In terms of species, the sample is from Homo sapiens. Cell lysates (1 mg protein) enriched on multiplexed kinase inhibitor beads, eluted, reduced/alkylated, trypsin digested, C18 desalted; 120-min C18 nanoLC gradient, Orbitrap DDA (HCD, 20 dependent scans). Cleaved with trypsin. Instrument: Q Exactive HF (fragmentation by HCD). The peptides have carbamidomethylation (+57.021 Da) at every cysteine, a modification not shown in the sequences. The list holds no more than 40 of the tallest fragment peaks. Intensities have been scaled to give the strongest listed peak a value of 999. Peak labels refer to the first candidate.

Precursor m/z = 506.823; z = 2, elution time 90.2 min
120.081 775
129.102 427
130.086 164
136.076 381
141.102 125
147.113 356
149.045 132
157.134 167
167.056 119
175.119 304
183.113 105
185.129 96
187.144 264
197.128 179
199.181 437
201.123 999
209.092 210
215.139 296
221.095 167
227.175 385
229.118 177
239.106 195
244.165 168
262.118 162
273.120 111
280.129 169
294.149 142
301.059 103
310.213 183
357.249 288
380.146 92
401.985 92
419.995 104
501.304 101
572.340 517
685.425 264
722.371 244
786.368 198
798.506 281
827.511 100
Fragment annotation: y1 +K at 147.113 | y3 +PL at 357.249 | y5 +GS at 501.304 | y6 +A at 572.340 | y7 +I at 685.425 | y8 +L at 798.506 | b2 +LT at 215.139 | y1-H2O at 129.102 | y1-NH3 at 130.086 | b2-H2O at 197.128 | b3-H2O at 310.213 | a2 at 187.144
Shortlist:
1. LTLIAGSPLK, probability 99%
Modifications: none; Explained intensity: 34%; Bond coverage: 6 of 9; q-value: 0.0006; From protein: Cullin-associated NEDD8-dissociated protein 1 (CAND1, Q86VP6); Protein positions: 632-641; Protein's organism: Homo sapiens; Observed mass: 1011.631 Da